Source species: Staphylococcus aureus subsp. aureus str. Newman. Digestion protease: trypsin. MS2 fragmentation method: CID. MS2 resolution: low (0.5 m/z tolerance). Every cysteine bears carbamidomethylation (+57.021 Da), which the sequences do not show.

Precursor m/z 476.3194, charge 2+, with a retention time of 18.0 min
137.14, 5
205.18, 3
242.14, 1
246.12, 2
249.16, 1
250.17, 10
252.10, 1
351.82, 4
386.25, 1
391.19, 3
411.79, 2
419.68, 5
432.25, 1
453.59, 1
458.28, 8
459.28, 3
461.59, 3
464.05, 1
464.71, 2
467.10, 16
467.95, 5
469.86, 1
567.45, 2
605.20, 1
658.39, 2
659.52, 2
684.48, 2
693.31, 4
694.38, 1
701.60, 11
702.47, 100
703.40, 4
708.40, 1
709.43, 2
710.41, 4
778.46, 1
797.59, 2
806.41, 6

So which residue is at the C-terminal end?
Lysine, i.e. K.

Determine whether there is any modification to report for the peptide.
Yes, report a heavy SILAC label on K2 and a heavy SILAC label on K8.

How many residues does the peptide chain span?
The peptide is 8 residues long.

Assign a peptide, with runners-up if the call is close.
IK(+8.01)PHVTIK(+8.01) - almost certain, 99%

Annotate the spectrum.
y6 = 702.47 | y6++ = 351.82 | y7++ = 419.68 | b2 = 250.17 | y1-H2O = 137.14 | y6 isotope = 703.40

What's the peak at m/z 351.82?
It is y6++ at m/z 351.82: the last 6 residues (PHVTIK), charge 2+.

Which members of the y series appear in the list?
y6 and y7.